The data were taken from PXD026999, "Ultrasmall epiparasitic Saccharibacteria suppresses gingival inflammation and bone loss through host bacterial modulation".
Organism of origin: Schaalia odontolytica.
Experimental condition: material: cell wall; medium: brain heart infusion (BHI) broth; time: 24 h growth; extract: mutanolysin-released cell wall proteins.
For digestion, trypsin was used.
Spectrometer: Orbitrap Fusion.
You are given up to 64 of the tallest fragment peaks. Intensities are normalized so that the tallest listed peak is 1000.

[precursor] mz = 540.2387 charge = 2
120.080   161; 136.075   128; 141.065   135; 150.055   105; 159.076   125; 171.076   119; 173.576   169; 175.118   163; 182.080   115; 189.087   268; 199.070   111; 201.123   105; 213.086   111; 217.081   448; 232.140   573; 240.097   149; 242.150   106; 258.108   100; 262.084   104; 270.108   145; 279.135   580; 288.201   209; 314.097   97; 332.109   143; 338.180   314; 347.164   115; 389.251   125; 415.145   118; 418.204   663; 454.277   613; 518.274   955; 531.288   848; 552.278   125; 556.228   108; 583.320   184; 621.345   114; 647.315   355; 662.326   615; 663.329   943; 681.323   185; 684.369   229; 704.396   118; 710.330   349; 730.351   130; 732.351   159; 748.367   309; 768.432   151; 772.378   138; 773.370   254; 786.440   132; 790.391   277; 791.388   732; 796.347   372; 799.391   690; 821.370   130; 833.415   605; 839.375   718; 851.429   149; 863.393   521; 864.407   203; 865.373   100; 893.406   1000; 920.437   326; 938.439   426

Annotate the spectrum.
y1	175.118
a2	189.087
b2-H2O	199.070
b2	217.081
b3-H2O	314.097
b3	332.109
b4-H2O	415.145
y4-CH4SO	454.277
y4	518.274
y5-CH4SO	583.320
y5	647.315
y6-CH4SO	684.369
y6-H2O	730.351
y6	748.367
y7-CH4SO	799.391
y7	863.393

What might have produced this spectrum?
- TDDTEPVM(ox)R - 0.99

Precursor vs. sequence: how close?
That is an error of +2.6 ppm, since the calculated m/z is 540.2373.

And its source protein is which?
Adenylate kinase (adk, A0A2X0U0Y8), residues 135 to 143.

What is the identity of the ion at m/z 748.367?
Identity of m/z 748.367: y6 - the last 6 residues (TEPVMR), charge 1+.

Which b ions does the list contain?
b2 and b3.